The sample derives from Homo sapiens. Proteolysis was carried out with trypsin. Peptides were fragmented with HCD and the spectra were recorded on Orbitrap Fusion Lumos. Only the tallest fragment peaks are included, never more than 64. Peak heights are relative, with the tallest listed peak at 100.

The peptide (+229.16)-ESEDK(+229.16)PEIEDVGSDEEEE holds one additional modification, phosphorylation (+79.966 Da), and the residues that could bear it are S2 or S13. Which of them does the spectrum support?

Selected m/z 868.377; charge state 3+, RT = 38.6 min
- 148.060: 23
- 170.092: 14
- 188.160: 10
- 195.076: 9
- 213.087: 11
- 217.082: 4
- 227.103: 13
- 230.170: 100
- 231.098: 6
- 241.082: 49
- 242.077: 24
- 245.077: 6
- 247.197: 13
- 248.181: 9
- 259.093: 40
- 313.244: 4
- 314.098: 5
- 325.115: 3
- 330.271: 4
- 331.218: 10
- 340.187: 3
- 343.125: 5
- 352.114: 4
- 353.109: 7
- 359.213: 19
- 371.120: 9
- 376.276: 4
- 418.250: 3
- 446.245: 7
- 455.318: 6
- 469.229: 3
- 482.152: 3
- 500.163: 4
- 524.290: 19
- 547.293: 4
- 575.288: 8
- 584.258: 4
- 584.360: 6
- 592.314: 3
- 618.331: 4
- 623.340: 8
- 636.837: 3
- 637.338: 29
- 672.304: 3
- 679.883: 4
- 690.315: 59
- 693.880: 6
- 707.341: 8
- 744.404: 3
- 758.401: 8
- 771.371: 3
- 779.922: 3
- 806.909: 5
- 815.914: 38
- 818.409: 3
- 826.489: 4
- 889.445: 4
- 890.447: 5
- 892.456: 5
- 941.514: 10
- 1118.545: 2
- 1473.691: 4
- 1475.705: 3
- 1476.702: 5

The residue carrying it is S13: (+229.16)-ESEDK(+229.16)PEIEDVGS(+79.97)DEEEE. Ion(s) b7^2 at 637.338, b4 at 690.315 and b10^2 at 815.914: match for S13, no match for S2.

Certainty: high
Fragment assignments: y1 = 148.060, intact tag = 230.170, y2-H2O = 259.093, a1 = 331.218, internal PEI = 340.187, b1 = 359.213, a2 = 418.250, b2 = 446.245, internal PEIE = 469.229, b5^2 = 524.290, a3 = 547.293, b3 = 575.288, internal PEIED = 584.258, internal K(+229.16)PE = 584.360, b7^2 = 637.338, b4-H2O = 672.304, b4 = 690.315, b8^2 = 693.880, b9^2 = 758.401, b10-H2O^2 = 806.909, b10^2 = 815.914